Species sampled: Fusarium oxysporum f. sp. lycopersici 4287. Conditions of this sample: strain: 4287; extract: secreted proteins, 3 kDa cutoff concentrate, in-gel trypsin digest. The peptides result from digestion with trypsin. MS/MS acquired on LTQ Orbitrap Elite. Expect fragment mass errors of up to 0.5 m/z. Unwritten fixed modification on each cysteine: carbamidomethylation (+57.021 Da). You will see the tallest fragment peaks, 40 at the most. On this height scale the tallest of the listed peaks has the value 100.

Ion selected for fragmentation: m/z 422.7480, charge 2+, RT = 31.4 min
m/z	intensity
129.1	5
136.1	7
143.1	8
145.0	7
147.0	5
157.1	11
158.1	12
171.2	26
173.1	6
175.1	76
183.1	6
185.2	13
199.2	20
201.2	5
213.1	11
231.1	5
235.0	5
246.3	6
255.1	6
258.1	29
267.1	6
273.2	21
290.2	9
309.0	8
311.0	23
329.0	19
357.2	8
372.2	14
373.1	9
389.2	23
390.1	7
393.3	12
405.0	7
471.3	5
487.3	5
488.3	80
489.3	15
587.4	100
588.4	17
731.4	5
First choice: SGIVVVDR
Probability: 99%
Not ruled out: none in contention
Modified residues: none; Formula: C36H65N11O12; Calculated mass: 843.4814 Da; Error: +0.0 ppm; Backbone bonds with an ion: 6 of 7; From protein: N4-(Beta-N-acetylglucosaminyl)-L-asparaginase (FOXG_04115, A0A0J9UQX1); Order taken from the database: S1-G2
What each peak is:
129.1	5	n/a
136.1	7	n/a
143.1	8	n/a
145.0	7	b2
147.0	5	n/a
157.1	11	y1-H2O
158.1	12	y1-NH3
171.2	26	n/a
173.1	6	n/a
175.1	76	y1
183.1	6	n/a
185.2	13	n/a
199.2	20	n/a
201.2	5	n/a
213.1	11	n/a
231.1	5	n/a
235.0	5	n/a
246.3	6	n/a
255.1	6	n/a
258.1	29	b3
267.1	6	n/a
273.2	21	y2-NH3
290.2	9	y2
309.0	8	n/a
311.0	23	n/a
329.0	19	n/a
357.2	8	b4
372.2	14	y3-NH3
373.1	9	n/a
389.2	23	y3
390.1	7	y3 iso1
393.3	12	n/a
405.0	7	n/a
471.3	5	y4-NH3
487.3	5	n/a
488.3	80	y4
489.3	15	y4 iso1
587.4	100	y5
588.4	17	y5 iso1
731.4	5	n/a